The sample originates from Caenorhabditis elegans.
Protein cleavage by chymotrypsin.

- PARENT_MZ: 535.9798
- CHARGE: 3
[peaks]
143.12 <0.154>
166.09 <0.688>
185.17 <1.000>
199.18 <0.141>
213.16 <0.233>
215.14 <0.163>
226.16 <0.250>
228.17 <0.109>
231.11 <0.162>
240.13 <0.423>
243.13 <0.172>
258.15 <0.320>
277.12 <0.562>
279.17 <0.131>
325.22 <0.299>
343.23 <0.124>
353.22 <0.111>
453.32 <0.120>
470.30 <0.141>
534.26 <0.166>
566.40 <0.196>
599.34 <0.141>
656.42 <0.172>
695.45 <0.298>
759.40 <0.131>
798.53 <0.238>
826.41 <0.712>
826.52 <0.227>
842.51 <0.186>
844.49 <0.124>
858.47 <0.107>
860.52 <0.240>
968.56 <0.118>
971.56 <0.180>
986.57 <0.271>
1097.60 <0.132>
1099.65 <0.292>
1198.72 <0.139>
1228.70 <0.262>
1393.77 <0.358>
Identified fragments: 166.09 [y1], 185.17 [a2], 213.16 [b2], 215.14 [IE-CO internal], 226.16 [PK internal], 228.17 [VK internal], 240.13 [KE-H2O internal], 243.13 [IE internal], 258.15 [KE internal], 277.12 [y2-H2O], 453.32 [PKKV internal], 470.30 [b4], 534.26 [KEEF internal], 566.40 [PKKVI internal], 599.34 [b5], 695.45 [PKKVIE internal], 842.51 [y7-H2O], 860.52 [y7], 971.56 [b8], 1099.65 [b9], 1198.72 [b10], 1393.77 [y11]
First choice: LVKEEFPKKVIEF
Confidence: almost certain, 99%
Molecular formula: C78H124N16O20 | Precursor mass error: -0.1 ppm | Intensity explained: 64% | Bonds covered: 8 of 12 | Protein match: Proteasome activator complex subunit 3 (psme-3, Q95PZ7) | Species: Caenorhabditis elegans | Termini: one end was not made by the enzyme | Residues whose order the peaks leave open: L1-V2, K3-E4, P7-K8, I11-E12